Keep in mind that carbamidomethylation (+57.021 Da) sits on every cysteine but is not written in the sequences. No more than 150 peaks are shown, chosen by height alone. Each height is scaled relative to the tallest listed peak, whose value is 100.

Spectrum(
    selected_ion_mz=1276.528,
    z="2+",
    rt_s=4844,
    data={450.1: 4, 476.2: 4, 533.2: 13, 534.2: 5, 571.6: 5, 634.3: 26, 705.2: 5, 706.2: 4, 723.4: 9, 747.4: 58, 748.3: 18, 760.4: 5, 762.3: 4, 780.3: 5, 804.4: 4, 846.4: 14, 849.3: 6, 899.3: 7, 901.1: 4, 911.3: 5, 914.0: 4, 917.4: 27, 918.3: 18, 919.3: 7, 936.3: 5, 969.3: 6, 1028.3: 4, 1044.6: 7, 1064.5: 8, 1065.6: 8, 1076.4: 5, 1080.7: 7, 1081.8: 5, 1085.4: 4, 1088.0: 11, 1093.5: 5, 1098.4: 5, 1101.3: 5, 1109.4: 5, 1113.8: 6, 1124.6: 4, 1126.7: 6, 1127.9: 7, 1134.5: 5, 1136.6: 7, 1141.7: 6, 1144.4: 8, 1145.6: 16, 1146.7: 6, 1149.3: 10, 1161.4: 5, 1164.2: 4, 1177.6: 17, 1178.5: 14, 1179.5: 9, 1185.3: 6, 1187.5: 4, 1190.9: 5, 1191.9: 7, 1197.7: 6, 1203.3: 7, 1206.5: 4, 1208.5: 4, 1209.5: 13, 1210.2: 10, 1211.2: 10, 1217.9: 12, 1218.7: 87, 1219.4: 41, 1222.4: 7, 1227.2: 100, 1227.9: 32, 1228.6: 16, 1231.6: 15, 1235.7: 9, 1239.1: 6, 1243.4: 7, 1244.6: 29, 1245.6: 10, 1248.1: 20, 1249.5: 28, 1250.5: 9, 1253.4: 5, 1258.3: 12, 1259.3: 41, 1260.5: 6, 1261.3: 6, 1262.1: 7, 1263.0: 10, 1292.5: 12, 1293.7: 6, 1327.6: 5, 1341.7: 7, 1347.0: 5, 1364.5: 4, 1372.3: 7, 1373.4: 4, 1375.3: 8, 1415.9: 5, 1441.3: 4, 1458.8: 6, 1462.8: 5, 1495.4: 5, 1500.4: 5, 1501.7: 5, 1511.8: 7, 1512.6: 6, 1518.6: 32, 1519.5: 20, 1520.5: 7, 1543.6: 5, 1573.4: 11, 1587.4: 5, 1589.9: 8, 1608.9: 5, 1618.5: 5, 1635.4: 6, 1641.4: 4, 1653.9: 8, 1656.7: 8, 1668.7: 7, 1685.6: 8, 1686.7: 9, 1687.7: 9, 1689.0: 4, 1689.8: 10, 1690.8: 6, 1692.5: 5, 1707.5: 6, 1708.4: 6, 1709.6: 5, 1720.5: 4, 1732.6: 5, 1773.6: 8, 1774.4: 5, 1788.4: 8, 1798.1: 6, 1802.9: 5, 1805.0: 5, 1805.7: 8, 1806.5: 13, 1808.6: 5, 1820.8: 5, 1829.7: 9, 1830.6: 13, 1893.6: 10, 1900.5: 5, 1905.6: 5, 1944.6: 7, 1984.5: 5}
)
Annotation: 476.2 = y4, 533.2 = y5 +G, 634.3 = y6 +T, 747.4 = y7 +L, 846.4 = y8 +V, 917.4 = y9 +A, 1064.5 = y10 +M[+15.9949], 1177.6 = y11 +L, 1292.5 = y12 +D, 1518.6 = y14 +PE, 1685.6 = y15 +S[+79.9663], 1829.7 = y17 +GS, 1145.6 = y21(2+), 723.4 = b6, 780.3 = b7 +G, 1375.3 = b12, 1805.7 = b16, 1501.7 = y14-NH3, 1668.7 = y15-NH3, 705.2 = b6-H2O, 762.3 = b7-H2O, 849.3 = b8-H2O, 936.3 = b9-H3PO4, 1820.8 = b17-H3PO4, 1227.2 = parent-H3PO4(2+), 534.2 = y5 13C, 748.3 = y7 13C, 918.3 = y9 13C, 1178.5 = y11 13C, 1293.7 = y12 13C, 1519.5 = y14 13C, 1686.7 = y15 13C
Proposed peptide: YVEDTDGSS[+79.9663]PEDLM[+15.9949]AVLTGAEEK - 80% or YVEDTDGS[+79.9663]SPEDLM[+15.9949]AVLTGAEEK - 5%
These differ only in where the modification sits.
Organism: Mus musculus; Measured neutral mass: 2551.041 Da

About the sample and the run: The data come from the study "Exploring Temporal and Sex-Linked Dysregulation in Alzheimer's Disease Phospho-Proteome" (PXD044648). Taxon: Mus musculus. Sample details: material: hippocampus; time: 9 months of age; extract: TiO2-enriched phosphopeptides. The peptides come from proteins digested with trypsin. Measured on LTQ Orbitrap Elite (CID). Expect fragment mass errors of up to 0.5 m/z.